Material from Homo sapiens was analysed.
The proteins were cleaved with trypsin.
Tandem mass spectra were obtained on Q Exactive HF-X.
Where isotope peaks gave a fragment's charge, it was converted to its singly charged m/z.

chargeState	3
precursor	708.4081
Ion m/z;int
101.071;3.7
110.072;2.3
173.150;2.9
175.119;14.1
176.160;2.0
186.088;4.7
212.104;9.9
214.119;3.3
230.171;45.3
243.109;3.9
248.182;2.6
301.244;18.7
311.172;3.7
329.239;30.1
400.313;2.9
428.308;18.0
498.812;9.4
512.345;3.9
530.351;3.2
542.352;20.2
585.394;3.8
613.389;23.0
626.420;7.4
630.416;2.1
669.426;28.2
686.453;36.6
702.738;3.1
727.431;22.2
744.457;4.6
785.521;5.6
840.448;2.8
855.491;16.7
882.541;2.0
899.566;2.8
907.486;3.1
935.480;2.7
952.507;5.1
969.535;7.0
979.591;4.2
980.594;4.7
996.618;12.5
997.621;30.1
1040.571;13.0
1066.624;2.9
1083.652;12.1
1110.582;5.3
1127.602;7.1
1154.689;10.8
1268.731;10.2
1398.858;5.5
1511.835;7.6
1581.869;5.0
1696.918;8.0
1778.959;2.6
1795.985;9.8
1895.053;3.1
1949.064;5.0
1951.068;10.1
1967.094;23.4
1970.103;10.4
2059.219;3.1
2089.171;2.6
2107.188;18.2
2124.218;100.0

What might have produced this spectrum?
* [+229.1629]-VVNANQNASPNVPGK[+229.1629]R, confident

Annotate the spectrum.
101.071  imm(Q)
175.119  y1
186.088  int. NA
212.104  int. PN
214.119  int. VN
230.171  intact tag
243.109  int. NQ
301.244  a1
311.172  int. PNV
329.239  b1
400.313  a2
428.308  b2
498.812  y7++
542.352  b3
585.394  a4
613.389  b4
669.426  y4-NH3
686.453  y4
702.738  p-NH3+++
727.431  b5
785.521  y5
855.491  b6
882.541  y6-NH3
899.566  y6
952.507  b7-NH3
969.535  b7
979.591  y7-NH3
980.594  y7-NH3 13C
996.618  y7
1040.571  b8
1066.624  y8-NH3
1083.652  y8
1110.582  b9-NH3
1127.602  b9
1154.689  y9
1268.731  y10
1581.869  y13

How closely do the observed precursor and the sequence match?
The error is +0.6 ppm relative to the theoretical m/z of 708.4077.

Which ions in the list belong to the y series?
y1, y4, y5, y6, y7, y8, y9, y10 and y13.

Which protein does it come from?
MAX gene-associated protein (MGA, Q8IWI9), residues 599 to 614.

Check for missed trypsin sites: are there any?
Yes; the enzyme missed 1, after K15.